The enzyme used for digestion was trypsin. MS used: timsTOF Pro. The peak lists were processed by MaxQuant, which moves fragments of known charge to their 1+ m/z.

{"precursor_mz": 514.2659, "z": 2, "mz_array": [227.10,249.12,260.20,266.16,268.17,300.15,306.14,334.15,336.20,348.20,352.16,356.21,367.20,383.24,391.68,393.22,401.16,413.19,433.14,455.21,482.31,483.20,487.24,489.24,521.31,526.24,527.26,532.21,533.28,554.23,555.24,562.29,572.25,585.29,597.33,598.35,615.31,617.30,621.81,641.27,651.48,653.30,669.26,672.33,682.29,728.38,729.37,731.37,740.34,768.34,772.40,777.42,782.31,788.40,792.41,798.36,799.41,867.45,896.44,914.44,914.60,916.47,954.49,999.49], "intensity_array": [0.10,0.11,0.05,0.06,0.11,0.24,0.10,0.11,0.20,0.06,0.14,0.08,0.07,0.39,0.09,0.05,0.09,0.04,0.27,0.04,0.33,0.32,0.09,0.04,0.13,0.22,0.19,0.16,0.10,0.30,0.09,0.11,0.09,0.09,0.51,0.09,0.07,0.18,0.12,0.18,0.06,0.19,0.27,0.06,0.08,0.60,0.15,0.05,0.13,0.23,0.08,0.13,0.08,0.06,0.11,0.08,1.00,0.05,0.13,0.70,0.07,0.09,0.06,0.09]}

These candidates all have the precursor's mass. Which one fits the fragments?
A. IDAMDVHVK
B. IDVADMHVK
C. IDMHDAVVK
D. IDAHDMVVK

A (IDAMDVHVK).

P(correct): 99%
Fragment assignments:
799.41: y7
914.44: y8
728.38: y6
597.33: y5
383.24: y3
482.31: y4
483.20: internal MDVH
433.14: internal DAMD
300.15: b3
336.20: internal VHV
352.16: internal DVH
896.44: y8-H2O
391.68: b7++
413.19: b4-H2O